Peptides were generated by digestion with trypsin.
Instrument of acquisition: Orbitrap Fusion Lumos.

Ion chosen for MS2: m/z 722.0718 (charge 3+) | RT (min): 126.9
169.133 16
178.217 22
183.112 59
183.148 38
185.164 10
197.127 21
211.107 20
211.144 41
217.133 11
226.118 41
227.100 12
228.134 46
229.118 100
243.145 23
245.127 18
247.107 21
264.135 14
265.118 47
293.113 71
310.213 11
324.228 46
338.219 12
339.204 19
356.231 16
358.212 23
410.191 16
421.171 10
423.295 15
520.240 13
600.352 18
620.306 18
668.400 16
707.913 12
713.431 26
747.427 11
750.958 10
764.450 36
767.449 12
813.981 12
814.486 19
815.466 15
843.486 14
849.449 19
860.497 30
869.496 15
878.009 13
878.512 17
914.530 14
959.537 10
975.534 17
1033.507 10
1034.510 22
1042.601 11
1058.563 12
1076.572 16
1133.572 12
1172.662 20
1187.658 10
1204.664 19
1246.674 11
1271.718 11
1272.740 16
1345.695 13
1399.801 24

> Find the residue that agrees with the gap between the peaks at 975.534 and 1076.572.
With a residue mass of 101.048, threonine (T) matches the gap of 101.038.

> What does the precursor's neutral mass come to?
2163.194 Da, obtained as 3 × (m/z − 1.00728).

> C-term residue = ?
That is valine (V).

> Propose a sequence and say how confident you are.
LNKPFLFDTKPLIVQYEV
Estimated confidence: very strong, 99%

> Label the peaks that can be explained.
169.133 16 none
178.217 22 none
183.112 59 none
183.148 38 none
185.164 10 none
197.127 21 none
211.107 20 b2-NH3
211.144 41 none
217.133 11 none
226.118 41 none
227.100 12 none
228.134 46 b2
229.118 100 y2-H2O
243.145 23 none
245.127 18 none
247.107 21 none
264.135 14 none
265.118 47 none
293.113 71 none
310.213 11 none
324.228 46 internal-PLI
338.219 12 b3-H2O
339.204 19 b3-NH3
356.231 16 b3
358.212 23 internal-PFL
410.191 16 y3
421.171 10 internal-QYE
423.295 15 internal-PLIV
520.240 13 y4-H2O
600.352 18 b5
620.306 18 internal-PFLFD
668.400 16 none
707.913 12 b12^2
713.431 26 b6
747.427 11 none
750.958 10 none
764.450 36 b13^2
767.449 12 none
813.981 12 b14^2
814.486 19 b14^2 iso1
815.466 15 none
843.486 14 b7-NH3
849.449 19 none
860.497 30 b7
869.496 15 b15-NH3^2
878.009 13 b15^2
878.512 17 b15^2 iso1
914.530 14 none
959.537 10 b16^2
975.534 17 b8
1033.507 10 none
1034.510 22 none
1042.601 11 none
1058.563 12 b9-H2O
1076.572 16 b9
1133.572 12 none
1172.662 20 y10-NH3
1187.658 10 b10-NH3
1204.664 19 b10
1246.674 11 none
1271.718 11 none
1272.740 16 none
1345.695 13 none
1399.801 24 none